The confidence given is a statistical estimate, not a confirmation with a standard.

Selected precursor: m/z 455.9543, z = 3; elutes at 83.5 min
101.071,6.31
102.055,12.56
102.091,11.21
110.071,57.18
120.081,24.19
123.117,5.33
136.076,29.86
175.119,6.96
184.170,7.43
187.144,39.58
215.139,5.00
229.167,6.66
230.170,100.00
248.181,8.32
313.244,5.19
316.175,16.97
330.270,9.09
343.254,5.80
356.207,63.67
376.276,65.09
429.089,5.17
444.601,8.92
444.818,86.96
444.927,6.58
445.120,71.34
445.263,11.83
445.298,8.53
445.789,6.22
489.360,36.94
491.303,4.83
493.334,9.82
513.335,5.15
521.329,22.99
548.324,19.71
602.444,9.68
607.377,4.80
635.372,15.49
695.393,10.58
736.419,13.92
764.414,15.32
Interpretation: K(+229.16)YNELLK(+229.16), probability 0.85
Modifications: a TMT 6/10/11-plex tag on K1 and a TMT 6/10/11-plex tag on K7; Monoisotopic mass: 1364.8433 Da; Matched intensity: 40%; Taxon: Homo sapiens
Fragment matches: 230.170 (whole tag), 376.276 (y1), 489.360 (y2), 136.076 (immonium Y), 521.329 (b2), 635.372 (b3), 764.414 (b4), 736.419 (a4), 102.055 (immonium E), 493.334 (a2), 602.444 (y3), 330.270 (a1), 607.377 (a3)

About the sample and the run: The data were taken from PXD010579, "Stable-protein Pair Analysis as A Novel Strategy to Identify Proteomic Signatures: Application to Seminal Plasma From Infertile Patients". The sample was taken from Homo sapiens. Conditions of this sample: material: seminal plasma. The digesting enzyme was trypsin. For these measurements the instrument was LTQ Orbitrap Velos and fragmentation was done by HCD.